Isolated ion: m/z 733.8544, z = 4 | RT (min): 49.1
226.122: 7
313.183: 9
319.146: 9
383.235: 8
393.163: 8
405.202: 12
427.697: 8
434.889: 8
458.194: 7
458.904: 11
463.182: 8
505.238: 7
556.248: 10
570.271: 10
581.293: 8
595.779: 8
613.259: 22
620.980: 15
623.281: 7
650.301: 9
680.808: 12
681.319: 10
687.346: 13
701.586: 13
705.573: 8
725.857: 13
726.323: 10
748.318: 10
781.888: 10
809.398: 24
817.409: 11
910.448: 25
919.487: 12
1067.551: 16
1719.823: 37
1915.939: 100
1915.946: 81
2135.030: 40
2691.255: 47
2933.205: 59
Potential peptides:
1. IQYGTSFGYPVSAMGAHVSAVPNHQTGR (confidence 60%)
2. something unlisted (confidence 40%)
Ion assignments:
ion	m/z
y7^2	405.202
y12^3	434.889
y13^2	687.346
y7	809.398
y17	1719.823
y19	1915.946
y26	2691.255

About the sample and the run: Proteins were cut into peptides with trypsin.